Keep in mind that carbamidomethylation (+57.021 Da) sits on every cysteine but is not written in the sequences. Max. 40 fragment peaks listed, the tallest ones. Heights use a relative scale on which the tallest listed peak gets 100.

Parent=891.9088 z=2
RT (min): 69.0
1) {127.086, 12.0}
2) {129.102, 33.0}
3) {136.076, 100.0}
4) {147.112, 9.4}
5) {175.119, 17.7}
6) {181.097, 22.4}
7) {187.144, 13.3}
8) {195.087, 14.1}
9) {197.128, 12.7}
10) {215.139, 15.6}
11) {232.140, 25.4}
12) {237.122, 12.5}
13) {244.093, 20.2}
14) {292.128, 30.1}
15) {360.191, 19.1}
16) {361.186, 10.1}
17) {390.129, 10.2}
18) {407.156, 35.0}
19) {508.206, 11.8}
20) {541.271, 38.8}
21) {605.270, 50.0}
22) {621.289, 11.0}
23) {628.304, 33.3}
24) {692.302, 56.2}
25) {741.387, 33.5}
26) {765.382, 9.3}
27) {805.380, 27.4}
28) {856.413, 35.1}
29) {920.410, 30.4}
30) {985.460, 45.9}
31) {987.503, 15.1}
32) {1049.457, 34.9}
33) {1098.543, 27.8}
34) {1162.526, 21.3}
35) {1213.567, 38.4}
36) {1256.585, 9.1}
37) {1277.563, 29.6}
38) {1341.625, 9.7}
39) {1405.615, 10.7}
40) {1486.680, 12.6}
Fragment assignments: 175.119 [y1]; 232.140 [y2]; 361.186 [y3]; 605.270 [y5]; 692.302 [y6]; 805.380 [y7]; 920.410 [y8]; 1049.457 [y9]; 1162.526 [y10]; 1277.563 [y11]; 1405.615 [y12]; 215.139 [b2]; 621.289 [b5]; 541.271 [y5-CH4SO]; 628.304 [y6-CH4SO]; 741.387 [y7-CH4SO]; 856.413 [y8-CH4SO]; 985.460 [y9-CH4SO]; 1098.543 [y10-CH4SO]; 1213.567 [y11-CH4SO]; 1341.625 [y12-CH4SO]; 197.128 [b2-H2O]; 360.191 [b3-H2O]; 187.144 [a2]; 244.093 [QD internal]; 292.128 [YQ internal]; 407.156 [YQD internal]; 508.206 [TYQD internal]; 136.076 [imm. Y]
Proposed peptide: LTYQDLEDLSPM[Oxidation]EGR (fairly confident)
PTMs: oxidation on M12 | Formula: C75H119N19O29S | Calculated mass: 1781.8142 Da | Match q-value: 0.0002 | From protein: EF-hand domain-containing protein (DPMN_031890, A0A9D4RIF1) | Position in protein: 317-331 | Species: Dreissena polymorpha | Precursor neutral mass: 1781.803 Da

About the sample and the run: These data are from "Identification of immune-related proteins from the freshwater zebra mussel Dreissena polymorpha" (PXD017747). The biological material was derived from Dreissena polymorpha. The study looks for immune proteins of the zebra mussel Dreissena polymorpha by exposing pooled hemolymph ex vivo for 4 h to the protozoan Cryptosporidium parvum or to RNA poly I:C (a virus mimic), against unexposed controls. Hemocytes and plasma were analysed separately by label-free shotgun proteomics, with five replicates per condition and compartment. enzyme=trypsin. Instrument used: Q Exactive HF.